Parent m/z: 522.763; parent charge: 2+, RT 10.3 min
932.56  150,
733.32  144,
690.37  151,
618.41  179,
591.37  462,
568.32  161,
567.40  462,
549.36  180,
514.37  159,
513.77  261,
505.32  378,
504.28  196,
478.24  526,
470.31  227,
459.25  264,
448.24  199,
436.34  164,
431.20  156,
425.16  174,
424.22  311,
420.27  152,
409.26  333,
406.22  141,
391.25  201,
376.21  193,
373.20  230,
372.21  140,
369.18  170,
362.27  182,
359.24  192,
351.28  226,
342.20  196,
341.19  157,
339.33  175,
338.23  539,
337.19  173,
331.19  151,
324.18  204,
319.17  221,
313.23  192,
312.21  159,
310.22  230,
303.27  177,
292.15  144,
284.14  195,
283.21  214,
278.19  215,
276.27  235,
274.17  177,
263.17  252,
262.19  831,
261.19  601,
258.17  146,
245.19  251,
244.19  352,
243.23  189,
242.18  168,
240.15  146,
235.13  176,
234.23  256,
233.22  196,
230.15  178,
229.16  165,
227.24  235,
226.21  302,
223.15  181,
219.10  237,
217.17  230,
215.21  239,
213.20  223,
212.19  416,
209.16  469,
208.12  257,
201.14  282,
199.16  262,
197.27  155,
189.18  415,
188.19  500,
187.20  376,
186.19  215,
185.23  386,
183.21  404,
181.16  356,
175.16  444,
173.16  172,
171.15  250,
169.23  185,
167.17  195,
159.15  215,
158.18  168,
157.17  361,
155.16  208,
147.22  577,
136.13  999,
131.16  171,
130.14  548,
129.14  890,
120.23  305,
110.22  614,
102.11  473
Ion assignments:
| m/z | ion |
|---|---|
| 147.22 | y1 |
| 262.19 | y2 |
| 391.25 | y3 |
| 478.24 | y4 |
| 591.37 | y5 |
| 690.37 | y6 |
| 226.21 | b2 |
| 567.40 | b5 |
| 129.14 | y1-H2O |
| 373.20 | y3-H2O |
| 208.12 | b2-H2O |
| 209.16 | b2-NH3 |
| 337.19 | b3-H2O |
| 338.23 | b3-NH3 |
| 549.36 | b5-H2O |
| 513.77 | parent-H2O^2+ |
| 568.32 | b5 iso1 |
Likeliest peptide: QPEVLSEDK
Estimated confidence: 99%
PTMs: none | Calculated mass: 1043.5135 Da | Explained intensity: 24% | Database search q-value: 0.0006 | Observed mass: 1043.511 Da | Residues the ladder does not order: Q1-P2

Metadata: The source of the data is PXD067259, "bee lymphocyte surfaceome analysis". organism=Apis mellifera. Recorded for this sample: material: hemocytes; extract: cell-surface tryptic shaving peptides. Digestion enzyme: trypsin. Instrument: Orbitrap Exploris 240 (fragmentation by HCD). Expect fragment mass errors of up to 0.5 m/z.